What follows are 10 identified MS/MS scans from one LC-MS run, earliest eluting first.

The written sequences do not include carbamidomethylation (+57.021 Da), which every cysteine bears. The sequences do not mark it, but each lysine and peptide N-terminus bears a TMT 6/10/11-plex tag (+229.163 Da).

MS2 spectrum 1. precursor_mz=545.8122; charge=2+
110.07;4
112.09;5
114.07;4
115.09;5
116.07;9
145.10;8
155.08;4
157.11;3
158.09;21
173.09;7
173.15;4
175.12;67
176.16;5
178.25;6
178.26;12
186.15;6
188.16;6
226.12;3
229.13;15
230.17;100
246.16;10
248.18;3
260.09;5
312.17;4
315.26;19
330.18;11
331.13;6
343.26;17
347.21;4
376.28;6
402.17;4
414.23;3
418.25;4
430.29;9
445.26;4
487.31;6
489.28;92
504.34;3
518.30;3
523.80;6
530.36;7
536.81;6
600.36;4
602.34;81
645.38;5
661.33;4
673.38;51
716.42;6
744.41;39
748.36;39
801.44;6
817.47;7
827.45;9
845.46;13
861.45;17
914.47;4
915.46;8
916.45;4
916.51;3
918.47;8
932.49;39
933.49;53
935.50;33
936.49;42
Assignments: 230.17 (cleaved tag), 489.28 (y5), 602.34 (b4), 175.12 (y1), 673.38 (b5), 744.41 (b6), 748.36 (y8), 158.09 (y1-NH3), 315.26 (a1), 343.26 (b1), 229.13 (y2-NH3), 845.46 (b7), 330.18 (y3-NH3), 246.16 (y2), 827.45 (b7-H2O), 430.29 (b2), 145.10 (int(AT-CO)), 173.09 (int(AT)), 817.47 (a7), 716.42 (a6), 331.13 (int(SGDA)), 487.31 (b3), 536.81 (precursor-H2O++), 260.09 (int(SGD)), 112.09 (immonium R-NH3), 645.38 (a5), 347.21 (y3), 661.33 (y7), 418.25 (y4), 155.08 (int(AT-H2O)), 157.11 (y1-H2O), 916.51 (b8)
Interpretation: LSGDAATAR - confident, 99%
Molecular formula: C42[13C]4H80N13[15N]O16 | Intensity explained: 68% | Backbone bonds with an ion: 8 of 8 | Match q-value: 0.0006 | From protein: Pyruvate phosphate dikinase PEP/pyruvate-binding (Dhaf_1622, B8FPE4) | Order taken from the database: none

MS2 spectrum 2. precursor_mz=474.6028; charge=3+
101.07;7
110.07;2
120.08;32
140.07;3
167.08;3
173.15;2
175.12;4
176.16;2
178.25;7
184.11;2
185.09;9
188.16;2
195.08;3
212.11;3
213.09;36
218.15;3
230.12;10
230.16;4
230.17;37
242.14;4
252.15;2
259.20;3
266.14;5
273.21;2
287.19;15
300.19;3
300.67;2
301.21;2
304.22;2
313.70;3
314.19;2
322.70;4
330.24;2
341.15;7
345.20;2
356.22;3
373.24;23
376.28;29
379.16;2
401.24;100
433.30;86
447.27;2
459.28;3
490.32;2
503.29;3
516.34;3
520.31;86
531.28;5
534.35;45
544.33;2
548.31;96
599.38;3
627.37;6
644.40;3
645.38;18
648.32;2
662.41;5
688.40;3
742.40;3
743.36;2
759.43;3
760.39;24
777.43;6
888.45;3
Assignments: 401.24 (b2), 548.31 (b3), 433.30 (y2), 520.31 (a3), 534.35 (y3), 230.17 (cleaved tag), 213.09 (int(PD)), 120.08 (immonium F), 376.28 (y1), 760.39 (b5), 373.24 (a2), 645.38 (y4-NH3), 287.19 (b1), 230.12 (int(QT)), 185.09 (int(PD-CO)), 341.15 (int(PDQ)), 101.07 (immonium Q), 777.43 (y5), 531.28 (b3-NH3), 662.41 (y4), 322.70 (y4-H2O++), 644.40 (y4-H2O), 212.11 (int(QT-H2O)), 759.43 (y5-H2O), 888.45 (b6), 516.34 (y3-H2O), 259.20 (a1), 743.36 (b5-NH3)
Interpretation: GNFPDQTGK - confident, 99%
Molecular formula: C57[13C]8H102N14[15N]2O19 | Intensity explained: 87% | Backbone bonds with an ion: 8 of 8 | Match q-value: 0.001 | From protein: Threonine synthase (Dhaf_3053, B8G015) | Order taken from the database: none

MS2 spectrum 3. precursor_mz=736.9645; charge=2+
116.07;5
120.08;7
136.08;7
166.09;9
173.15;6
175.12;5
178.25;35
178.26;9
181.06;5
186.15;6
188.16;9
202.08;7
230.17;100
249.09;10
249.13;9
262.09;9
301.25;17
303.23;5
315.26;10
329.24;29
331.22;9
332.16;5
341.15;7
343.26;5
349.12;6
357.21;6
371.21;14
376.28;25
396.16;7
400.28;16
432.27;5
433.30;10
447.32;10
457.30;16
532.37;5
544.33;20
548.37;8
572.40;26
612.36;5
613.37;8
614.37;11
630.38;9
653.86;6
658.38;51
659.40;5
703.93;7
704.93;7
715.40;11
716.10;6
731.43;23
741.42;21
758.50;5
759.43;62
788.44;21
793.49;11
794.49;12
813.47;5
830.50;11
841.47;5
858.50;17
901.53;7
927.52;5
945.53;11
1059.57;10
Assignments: 230.17 (cleaved tag), 572.40 (y3), 376.28 (y1), 788.44 (b5), 331.22 (b1), 901.53 (b6), 659.40 (b4), 432.27 (b2), 303.23 (a1)
Interpretation: TTVQEIPVK - fairly confident, 90%
Molecular formula: C61[13C]8H119N13[15N]2O19 | Intensity explained: 24% | Backbone bonds with an ion: 6 of 8 | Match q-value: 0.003 | From protein: Efflux transporter, RND family, MFP subunit (Dhaf_1550, B8FP75) | Order taken from the database: V3-Q4, P7-V8

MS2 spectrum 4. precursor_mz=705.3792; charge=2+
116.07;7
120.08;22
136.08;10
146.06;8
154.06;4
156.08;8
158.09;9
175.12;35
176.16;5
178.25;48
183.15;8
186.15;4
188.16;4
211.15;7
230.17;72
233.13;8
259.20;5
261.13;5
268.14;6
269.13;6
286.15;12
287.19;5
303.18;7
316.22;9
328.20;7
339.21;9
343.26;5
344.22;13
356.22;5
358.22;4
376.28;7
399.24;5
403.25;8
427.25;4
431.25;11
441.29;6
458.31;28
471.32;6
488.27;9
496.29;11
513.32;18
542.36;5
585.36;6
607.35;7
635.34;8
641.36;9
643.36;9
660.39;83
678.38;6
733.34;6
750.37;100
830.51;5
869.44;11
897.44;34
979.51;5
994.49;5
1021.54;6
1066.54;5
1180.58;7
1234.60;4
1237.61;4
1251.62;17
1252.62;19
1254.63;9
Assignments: 750.37 (b5), 660.39 (y5), 230.17 (cleaved tag), 175.12 (y1), 897.44 (b6), 120.08 (immonium F), 513.32 (y4), 344.22 (b1), 286.15 (y2-NH3), 431.25 (b2), 496.29 (y4-NH3), 869.44 (a6), 339.21 (int(PLQ)), 316.22 (a1), 643.36 (y5-NH3), 158.09 (y1-NH3), 488.27 (b3), 635.34 (b4), 183.15 (int(PL-CO)), 403.25 (a2), 607.35 (a4), 211.15 (int(PL)), 303.18 (y2), 733.34 (b5-NH3), 1066.54 (y9), 979.51 (y8), 994.49 (b7), 399.24 (y3-NH3), 358.22 (int(FPL))
Interpretation: NSGFDFPLQR - confident, 99%
Molecular formula: C61[13C]4H97N16[15N]O18 | Intensity explained: 65% | Backbone bonds with an ion: 9 of 9 | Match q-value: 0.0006 | From protein: Mg chelatase, subunit ChlI (Dhaf_3733, B8FRI9) | Order taken from the database: none

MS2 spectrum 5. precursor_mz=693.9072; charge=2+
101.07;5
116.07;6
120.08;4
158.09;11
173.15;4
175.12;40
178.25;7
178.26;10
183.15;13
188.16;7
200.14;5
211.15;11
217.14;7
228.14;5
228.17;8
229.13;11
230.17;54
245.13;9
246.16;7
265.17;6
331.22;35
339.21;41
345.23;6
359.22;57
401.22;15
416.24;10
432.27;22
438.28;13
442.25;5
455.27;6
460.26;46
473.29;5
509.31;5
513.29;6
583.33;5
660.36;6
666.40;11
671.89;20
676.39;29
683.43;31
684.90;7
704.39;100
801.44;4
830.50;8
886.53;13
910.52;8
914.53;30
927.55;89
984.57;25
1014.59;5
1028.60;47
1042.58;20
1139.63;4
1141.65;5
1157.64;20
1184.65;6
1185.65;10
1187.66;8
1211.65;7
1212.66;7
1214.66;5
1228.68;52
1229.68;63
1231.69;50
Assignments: 704.39 (b4), 927.55 (y8), 359.22 (b1), 230.17 (cleaved tag), 1028.60 (y9), 460.26 (b2), 339.21 (int(PLQ)), 175.12 (y1), 331.22 (a1), 683.43 (y6), 914.53 (b6), 676.39 (a4), 432.27 (a2), 1042.58 (b7), 438.28 (int(PLQV)), 183.15 (int(PL-CO)), 886.53 (a6), 666.40 (y6-NH3), 229.13 (y2-NH3), 211.15 (int(PL)), 158.09 (y1-NH3), 245.13 (int(PF)), 910.52 (y8-NH3), 830.50 (y7), 684.90 (precursor-H2O++), 217.14 (int(PF-CO)), 246.16 (y2), 345.23 (y3), 455.27 (int(PFPL)), 228.14 (int(QV)), 509.31 (int(PLQVA)), 583.33 (int(PFPLQ)), 101.07 (immonium Q), 200.14 (int(QV-CO)), 442.25 (b2-H2O), 473.29 (y4), 1014.59 (a7), 1141.65 (b8), 120.08 (immonium F), 801.44 (b5)
Interpretation: ETPFPLQVAR - confident, 99%
Molecular formula: C61[13C]4H104N15[15N]O17 | Intensity explained: 70% | Backbone bonds with an ion: 9 of 9 | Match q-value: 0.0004 | From protein: Uncharacterized protein (Dhaf_2184, B8FSK7) | Order taken from the database: none

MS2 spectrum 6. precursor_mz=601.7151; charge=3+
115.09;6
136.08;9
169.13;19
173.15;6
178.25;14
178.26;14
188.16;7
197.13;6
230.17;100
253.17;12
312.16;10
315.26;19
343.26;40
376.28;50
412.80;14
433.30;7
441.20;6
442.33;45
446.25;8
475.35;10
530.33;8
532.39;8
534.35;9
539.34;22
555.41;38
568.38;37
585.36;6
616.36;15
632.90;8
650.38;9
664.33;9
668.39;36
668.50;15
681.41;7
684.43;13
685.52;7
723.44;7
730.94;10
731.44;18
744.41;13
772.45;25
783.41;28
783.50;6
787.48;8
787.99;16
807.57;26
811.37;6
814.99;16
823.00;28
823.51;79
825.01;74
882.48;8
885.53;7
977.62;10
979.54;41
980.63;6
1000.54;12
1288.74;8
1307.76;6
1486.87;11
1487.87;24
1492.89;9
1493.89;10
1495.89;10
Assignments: 230.17 (cleaved tag), 376.28 (y1), 442.33 (b2), 979.54 (y6), 343.26 (b1), 555.41 (b3), 568.38 (b8++), 668.39 (y3), 783.41 (y4), 807.57 (b5-NH3), 539.34 (y2), 169.13 (int(PV-CO)), 315.26 (a1), 616.36 (y8-NH3++), 668.50 (b4), 412.80 (b5++), 730.94 (y10++), 312.16 (int(PVD)), 136.08 (immonium Y), 650.38 (y3-H2O), 882.48 (y5), 632.90 (b9++), 681.41 (y9++), 441.20 (int(PVDE)), 197.13 (int(PV))
Interpretation: LVILRPVDEYK - confident, 99%
Molecular formula: C79[13C]8H145N17[15N]2O21 | Intensity explained: 53% | Backbone bonds with an ion: 10 of 10 | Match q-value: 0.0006 | From protein: Swt1-like HEPN domain-containing protein (Dhaf_0639, B8FV58) | Order taken from the database: none

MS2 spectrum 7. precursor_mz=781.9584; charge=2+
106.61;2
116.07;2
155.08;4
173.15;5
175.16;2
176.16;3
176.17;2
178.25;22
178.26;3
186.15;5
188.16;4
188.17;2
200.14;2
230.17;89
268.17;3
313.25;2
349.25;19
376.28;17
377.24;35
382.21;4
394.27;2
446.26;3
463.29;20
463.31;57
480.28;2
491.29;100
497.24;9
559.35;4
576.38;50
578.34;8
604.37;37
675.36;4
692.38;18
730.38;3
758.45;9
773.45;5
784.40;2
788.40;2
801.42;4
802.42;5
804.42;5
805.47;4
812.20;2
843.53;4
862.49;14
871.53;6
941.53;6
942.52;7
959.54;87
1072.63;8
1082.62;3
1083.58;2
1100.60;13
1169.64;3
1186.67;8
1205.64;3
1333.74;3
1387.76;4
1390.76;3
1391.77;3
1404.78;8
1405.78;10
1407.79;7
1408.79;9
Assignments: 491.29 (b2), 230.17 (cleaved tag), 959.54 (y7), 463.31 (y2), 576.38 (a3), 604.37 (b3), 377.24 (b1), 463.29 (a2), 349.25 (a1), 692.38 (y4), 376.28 (y1), 862.49 (y6), 1100.60 (b8), 497.24 (int(PGLND)), 758.45 (b5), 578.34 (y3), 1072.63 (y8), 1186.67 (y9), 942.52 (y7-NH3), 941.53 (y7-H2O), 871.53 (b6), 773.45 (precursor-NH3++), 675.36 (y4-NH3), 382.21 (int(NLPG)), 155.08 (int(PG)), 805.47 (y5), 843.53 (a6), 1169.64 (y9-NH3), 268.17 (int(LPG)), 480.28 (y7++), 1083.58 (b8-NH3)
Interpretation: FNLPGLNDSK - confident, 99%
Molecular formula: C65[13C]8H117N15[15N]2O20 | Intensity explained: 82% | Backbone bonds with an ion: 9 of 9 | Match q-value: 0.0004 | From protein: Ribonuclease HII (rnhB, B8FRK8) | Order taken from the database: none

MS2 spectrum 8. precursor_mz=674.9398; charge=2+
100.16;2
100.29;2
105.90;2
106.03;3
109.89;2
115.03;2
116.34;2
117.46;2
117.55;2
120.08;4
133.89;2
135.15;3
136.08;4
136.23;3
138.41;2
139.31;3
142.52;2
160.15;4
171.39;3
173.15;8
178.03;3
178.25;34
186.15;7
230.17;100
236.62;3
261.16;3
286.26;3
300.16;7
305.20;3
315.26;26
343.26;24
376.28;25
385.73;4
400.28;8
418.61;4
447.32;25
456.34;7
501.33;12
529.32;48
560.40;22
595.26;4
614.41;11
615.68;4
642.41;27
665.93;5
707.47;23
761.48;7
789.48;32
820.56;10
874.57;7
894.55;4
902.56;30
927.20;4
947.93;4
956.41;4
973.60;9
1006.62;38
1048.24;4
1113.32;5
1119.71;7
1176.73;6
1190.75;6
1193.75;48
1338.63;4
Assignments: 230.17 (cleaved tag), 529.32 (b3), 1006.62 (y7), 789.48 (b5), 902.56 (b6), 642.41 (b4), 315.26 (a1), 447.32 (y2), 376.28 (y1), 343.26 (b1), 707.47 (y4), 560.40 (y3), 501.33 (a3), 614.41 (a4), 820.56 (y5), 973.60 (b7), 400.28 (b2), 300.16 (int(GEI)), 761.48 (a5), 874.57 (a6), 665.93 (precursor-H2O++), 120.08 (immonium F), 261.16 (int(IF))
Interpretation: IGEIFLAK - confident, 99%
Molecular formula: C59[13C]8H111N11[15N]2O15 | Intensity explained: 69% | Backbone bonds with an ion: 7 of 7 | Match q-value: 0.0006 | From protein: Methyltransferase type 11 domain-containing protein (Dhaf_0890, B8FX67) | Order taken from the database: none

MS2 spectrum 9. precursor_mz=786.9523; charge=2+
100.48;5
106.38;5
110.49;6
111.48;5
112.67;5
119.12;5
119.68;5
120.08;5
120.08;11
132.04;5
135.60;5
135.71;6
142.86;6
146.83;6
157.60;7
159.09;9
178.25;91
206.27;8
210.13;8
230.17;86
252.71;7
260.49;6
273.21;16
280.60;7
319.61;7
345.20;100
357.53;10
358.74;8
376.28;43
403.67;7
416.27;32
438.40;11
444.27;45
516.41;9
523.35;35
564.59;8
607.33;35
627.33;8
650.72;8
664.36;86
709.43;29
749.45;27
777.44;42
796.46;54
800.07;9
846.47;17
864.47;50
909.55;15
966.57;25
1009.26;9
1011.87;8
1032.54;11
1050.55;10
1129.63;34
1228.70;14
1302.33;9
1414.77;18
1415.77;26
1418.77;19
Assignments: 345.20 (b1), 230.17 (cleaved tag), 664.36 (b4), 796.46 (y4), 864.47 (b6), 444.27 (b2), 376.28 (y1), 777.44 (b5), 607.33 (b3), 523.35 (y2), 1129.63 (y7), 416.27 (a2), 709.43 (y3), 749.45 (a5), 966.57 (y6), 846.47 (b6-H2O), 909.55 (y5), 1228.70 (y8), 120.08 (immonium F), 1032.54 (b7-H2O), 1050.55 (b7), 159.09 (immonium W)
Interpretation: DVYGISWFK - confident, 99%
Molecular formula: C71[13C]8H115N13[15N]2O18 | Intensity explained: 67% | Backbone bonds with an ion: 8 of 8 | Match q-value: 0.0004 | From protein: Putative RNA methylase (Dhaf_3242, B8G1K8) | Order taken from the database: none

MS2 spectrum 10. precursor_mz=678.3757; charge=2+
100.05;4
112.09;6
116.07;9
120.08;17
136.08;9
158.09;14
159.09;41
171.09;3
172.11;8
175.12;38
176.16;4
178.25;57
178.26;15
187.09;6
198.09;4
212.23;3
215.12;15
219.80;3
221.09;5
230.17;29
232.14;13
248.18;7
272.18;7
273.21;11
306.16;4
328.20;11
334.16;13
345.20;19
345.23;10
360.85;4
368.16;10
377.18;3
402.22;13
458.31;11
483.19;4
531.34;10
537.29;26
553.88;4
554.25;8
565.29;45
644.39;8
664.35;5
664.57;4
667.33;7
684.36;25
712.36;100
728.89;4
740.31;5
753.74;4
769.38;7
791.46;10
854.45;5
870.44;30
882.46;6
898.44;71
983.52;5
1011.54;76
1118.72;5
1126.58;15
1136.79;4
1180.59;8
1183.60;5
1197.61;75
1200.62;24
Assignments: 712.36 (b4), 1011.54 (y8), 898.44 (b5), 565.29 (b3), 159.09 (immonium W), 175.12 (y1), 870.44 (a5), 230.17 (cleaved tag), 537.29 (a3), 684.36 (a4), 345.20 (b1), 120.08 (immonium F), 215.12 (y2-NH3), 158.09 (y1-NH3), 402.22 (b2), 232.14 (y2), 334.16 (int(FW)), 328.20 (y3-NH3), 458.31 (y4), 368.16 (int(GYF)), 791.46 (y6), 345.23 (y3), 136.08 (immonium Y), 644.39 (y5), 554.25 (int(GYFW)), 112.09 (immonium R-NH3), 221.09 (int(GY)), 306.16 (int(FW-CO))
Interpretation: DGYFWILGR - confident, 99%
Molecular formula: C63[13C]4H95N14[15N]O15 | Intensity explained: 66% | Backbone bonds with an ion: 8 of 8 | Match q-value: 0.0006 | From protein: Acetyl-coenzyme A synthetase (acsA, B8FTY5) | Order taken from the database: none

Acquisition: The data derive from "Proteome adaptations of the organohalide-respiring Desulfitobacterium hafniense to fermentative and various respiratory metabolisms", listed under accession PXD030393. Material from Desulfitobacterium hafniense DCB-2 was analysed. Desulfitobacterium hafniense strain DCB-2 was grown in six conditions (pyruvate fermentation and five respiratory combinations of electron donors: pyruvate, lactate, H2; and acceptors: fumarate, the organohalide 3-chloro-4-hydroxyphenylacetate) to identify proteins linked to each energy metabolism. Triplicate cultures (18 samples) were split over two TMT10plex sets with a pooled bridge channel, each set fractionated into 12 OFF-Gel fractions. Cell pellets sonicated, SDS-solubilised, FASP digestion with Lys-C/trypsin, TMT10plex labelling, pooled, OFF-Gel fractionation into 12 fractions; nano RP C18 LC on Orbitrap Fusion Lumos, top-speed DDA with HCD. Sample conditions: strain: DCB-2; material: cells; extract: OFF-Gel peptide fraction; fraction: 06. Protein digestion was performed with trypsin. Instrument: Orbitrap Fusion Lumos (fragmentation by HCD).